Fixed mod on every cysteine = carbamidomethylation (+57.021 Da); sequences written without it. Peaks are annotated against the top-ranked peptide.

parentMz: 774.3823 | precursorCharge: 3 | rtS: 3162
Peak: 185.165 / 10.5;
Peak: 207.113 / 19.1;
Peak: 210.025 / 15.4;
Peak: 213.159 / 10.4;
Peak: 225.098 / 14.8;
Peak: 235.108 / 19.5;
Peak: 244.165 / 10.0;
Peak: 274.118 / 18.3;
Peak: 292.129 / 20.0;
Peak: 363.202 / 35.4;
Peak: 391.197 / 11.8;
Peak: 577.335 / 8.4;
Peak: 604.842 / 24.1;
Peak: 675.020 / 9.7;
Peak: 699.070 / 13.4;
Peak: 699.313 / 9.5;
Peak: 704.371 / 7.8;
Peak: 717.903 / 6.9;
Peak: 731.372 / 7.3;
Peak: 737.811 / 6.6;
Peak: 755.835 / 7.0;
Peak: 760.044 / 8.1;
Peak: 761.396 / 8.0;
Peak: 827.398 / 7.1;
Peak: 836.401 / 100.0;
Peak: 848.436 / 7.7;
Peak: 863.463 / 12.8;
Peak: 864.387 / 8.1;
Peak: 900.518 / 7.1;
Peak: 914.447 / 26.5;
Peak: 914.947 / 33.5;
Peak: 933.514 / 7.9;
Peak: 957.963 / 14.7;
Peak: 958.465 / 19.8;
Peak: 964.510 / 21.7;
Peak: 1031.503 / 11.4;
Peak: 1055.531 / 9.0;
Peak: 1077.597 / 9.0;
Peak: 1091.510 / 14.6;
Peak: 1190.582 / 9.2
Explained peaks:
- 244.165: y2+ +PK
- 704.371: y6+
- 761.396: y7+ +G
- 848.436: y8+ +S
- 1091.510: y10+ +DQ
- 1190.582: y11+ +V
- 225.098: b2+ +SH
- 958.465: y9-H2O+
Sequences that fit:
* SHGFAAEFK[Carbamyl]LVDQSGPPHEPK	35%
* other	65%

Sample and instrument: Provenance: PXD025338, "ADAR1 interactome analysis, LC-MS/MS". The origin of the sample is Homo sapiens. Transduced HEK-293T cells lysed in 1% NP-40; anti-FLAG or anti-MYC immunoprecipitation, urea wash and 8 M urea elution; LC-MS/MS on Q Exactive, searched as human isoforms database. Conditions of this sample: strain: HEK-293T; material: cells. Proteins were subjected to digestion with trypsin. Tandem mass spectra were obtained on Q Exactive by means of HCD fragmentation.